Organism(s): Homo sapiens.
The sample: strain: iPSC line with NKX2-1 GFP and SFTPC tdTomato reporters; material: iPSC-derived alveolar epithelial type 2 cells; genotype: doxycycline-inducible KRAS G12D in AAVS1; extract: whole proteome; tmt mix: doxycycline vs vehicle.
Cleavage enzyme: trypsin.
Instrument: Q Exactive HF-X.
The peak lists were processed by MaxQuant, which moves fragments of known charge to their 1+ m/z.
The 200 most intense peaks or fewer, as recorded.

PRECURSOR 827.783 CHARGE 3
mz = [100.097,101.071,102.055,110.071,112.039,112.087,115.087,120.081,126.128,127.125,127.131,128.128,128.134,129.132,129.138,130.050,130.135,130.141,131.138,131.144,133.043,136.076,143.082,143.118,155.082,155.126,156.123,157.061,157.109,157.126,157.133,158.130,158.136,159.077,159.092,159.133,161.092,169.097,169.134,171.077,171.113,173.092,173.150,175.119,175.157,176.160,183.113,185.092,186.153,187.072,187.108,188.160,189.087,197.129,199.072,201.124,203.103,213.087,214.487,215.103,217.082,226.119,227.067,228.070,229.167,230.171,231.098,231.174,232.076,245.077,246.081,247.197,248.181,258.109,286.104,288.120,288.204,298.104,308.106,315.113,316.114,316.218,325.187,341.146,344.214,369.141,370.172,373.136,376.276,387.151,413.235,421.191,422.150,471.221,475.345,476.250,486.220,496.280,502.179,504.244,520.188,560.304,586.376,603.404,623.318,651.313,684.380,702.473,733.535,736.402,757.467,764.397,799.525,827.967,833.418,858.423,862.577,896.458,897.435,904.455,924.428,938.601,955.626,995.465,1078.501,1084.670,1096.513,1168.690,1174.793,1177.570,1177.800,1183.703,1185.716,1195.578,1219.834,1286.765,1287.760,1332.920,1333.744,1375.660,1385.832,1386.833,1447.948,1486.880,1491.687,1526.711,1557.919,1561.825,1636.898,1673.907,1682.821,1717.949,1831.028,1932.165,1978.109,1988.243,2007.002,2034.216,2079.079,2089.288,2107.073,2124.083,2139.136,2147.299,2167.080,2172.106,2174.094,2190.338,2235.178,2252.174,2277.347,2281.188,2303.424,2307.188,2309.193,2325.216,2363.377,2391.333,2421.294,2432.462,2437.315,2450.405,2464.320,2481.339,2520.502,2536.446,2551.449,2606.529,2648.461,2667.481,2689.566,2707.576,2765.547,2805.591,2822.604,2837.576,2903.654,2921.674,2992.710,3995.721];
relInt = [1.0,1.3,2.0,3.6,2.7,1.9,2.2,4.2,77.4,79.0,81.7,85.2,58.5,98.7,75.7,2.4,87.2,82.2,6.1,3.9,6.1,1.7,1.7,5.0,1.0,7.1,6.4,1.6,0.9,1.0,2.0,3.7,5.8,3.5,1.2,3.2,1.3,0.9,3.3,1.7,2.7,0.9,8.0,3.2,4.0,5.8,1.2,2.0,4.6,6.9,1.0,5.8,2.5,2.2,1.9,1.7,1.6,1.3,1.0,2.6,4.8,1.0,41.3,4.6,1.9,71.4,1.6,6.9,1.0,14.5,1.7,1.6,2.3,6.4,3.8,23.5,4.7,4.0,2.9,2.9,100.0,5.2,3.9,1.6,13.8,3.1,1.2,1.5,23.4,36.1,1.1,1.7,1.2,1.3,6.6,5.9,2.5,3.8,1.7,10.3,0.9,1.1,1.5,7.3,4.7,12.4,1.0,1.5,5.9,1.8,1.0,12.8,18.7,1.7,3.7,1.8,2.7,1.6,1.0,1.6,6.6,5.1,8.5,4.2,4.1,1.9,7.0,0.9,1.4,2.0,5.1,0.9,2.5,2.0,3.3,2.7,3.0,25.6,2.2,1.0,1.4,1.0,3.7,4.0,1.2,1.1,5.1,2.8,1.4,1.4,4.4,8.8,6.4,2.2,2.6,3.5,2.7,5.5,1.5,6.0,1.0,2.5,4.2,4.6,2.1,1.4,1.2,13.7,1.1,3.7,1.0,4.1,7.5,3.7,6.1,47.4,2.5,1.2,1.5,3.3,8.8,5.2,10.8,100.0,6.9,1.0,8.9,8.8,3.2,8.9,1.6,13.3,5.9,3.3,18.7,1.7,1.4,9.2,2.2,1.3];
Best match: [TMT6plex]-NC[Carbamidomethyl]FLC[Carbamidomethyl]ATVTTERPVQVK[TMT6plex]
Confidence: 99%
Next best: none
Molecular formula: C102[13C]8H183N27[15N]2O31S2
Theoretical neutral mass: 2480.3285 Da
Share of listed intensity explained: 61%
Protein match: Exocyst complex component 1 (EXOC1, Q9NV70)
Stretches of unproven order: none
Assignments:
- y1 +K[TMT6plex], 376.276
- y2 +V, 475.345
- y3 +Q, 603.404
- y4 +V, 702.473
- y5 +P, 799.525
- y6 +R, 955.626
- y7 +E, 1084.670
- y8 +T, 1185.716
- y9 +T, 1286.765
- y10 +V, 1385.832
- y11 +T, 1486.880
- y12 +A, 1557.919
- y13 +C[Carbamidomethyl], 1717.949
- y14 +L, 1831.028
- y15 +F, 1978.109
- b1 +[TMT6plex]-N, 344.214
- b2 +C[Carbamidomethyl], 504.244
- b3 +F, 651.313
- b4 +L, 764.397
- b5 +C[Carbamidomethyl], 924.428
- b6 +A, 995.465
- b7 +T, 1096.513
- b8 +V, 1195.578
- b11 +TTE, 1526.711
- b12 +R, 1682.821
- b15 +PVQ, 2007.002
- y3-NH3, 586.376
- y6-NH3, 938.601
- y8-NH3, 1168.690
- b7-H2O, 1078.501
- b8-H2O, 1177.570
- a1, 316.218
- a2, 476.250
- a3, 623.318
- a4, 736.402
- prec, 2481.339
- immonium Q, 101.071
- immonium E, 102.055
- immonium R-NH3, 112.087
- immonium F, 120.081
- immonium C(cam), 133.043
- tag ion, 230.171
- tag reporter, 126.128
- tag reporter, 127.125
- tag reporter, 127.131
- tag reporter, 128.128
- tag reporter, 128.134
- tag reporter, 129.132
- tag reporter, 129.138
- tag reporter, 130.135
- tag reporter, 130.141
- tag reporter, 131.138
- tag reporter, 131.144
- tag ion iso1, 231.174
- y9 iso1, 1287.760
- y10 iso1, 1386.833